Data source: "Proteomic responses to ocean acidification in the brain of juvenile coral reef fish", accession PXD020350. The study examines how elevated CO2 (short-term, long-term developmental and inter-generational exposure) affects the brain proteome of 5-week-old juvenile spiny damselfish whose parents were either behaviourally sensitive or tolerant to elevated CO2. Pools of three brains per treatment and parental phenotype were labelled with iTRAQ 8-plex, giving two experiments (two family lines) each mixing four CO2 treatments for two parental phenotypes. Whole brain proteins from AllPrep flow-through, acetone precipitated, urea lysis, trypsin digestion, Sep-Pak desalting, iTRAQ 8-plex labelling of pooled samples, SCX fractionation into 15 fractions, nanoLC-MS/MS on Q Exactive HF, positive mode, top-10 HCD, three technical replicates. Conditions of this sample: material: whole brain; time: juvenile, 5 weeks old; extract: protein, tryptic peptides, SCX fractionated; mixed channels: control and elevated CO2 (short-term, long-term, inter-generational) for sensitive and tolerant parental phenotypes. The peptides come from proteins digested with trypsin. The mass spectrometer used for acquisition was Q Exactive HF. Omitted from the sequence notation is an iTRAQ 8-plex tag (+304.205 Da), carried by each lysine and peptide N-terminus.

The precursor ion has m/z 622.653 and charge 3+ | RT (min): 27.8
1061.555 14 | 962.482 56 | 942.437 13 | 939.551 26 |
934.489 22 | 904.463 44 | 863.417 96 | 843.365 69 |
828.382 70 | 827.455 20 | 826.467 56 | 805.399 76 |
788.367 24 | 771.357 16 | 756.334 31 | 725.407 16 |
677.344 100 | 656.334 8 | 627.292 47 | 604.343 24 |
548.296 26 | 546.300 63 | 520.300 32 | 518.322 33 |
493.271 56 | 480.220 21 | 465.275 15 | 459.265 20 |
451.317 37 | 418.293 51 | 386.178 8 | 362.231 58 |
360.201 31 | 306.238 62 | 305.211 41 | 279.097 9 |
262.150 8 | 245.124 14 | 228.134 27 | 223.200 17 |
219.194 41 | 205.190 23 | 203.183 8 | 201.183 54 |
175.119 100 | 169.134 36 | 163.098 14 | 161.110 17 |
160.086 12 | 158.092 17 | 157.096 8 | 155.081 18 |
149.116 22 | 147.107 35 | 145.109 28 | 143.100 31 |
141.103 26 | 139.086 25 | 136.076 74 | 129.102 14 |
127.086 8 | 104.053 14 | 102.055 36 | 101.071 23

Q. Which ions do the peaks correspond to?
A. y1 +R 175.119, y3 +GQ 360.201, y4 +V 459.265, y5 +S 546.300, y7 +QM 805.399, y8 +V 904.463, b1 +G 362.231, b3 +WE 677.344, b5 +EG 863.417, b6 +V 962.482, b7 +V 1061.555, y1-NH3 158.092, y7-NH3 788.367, y9-H2O²⁺ 493.271, a6 934.489, imm. Q 101.071, imm. E 102.055, imm. M 104.053, tag ion 305.211

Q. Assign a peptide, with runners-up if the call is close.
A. GWEEGVVQMSVGQR (near certain, 99%)
Probable co-eluting peptide: GMYDGPVSEFSMSR [z=3] - y2 262.150, y4 480.220, y5 627.292, b3 656.334, y6 756.334, b4 771.357, b5 828.382, y7 843.365, y8 942.437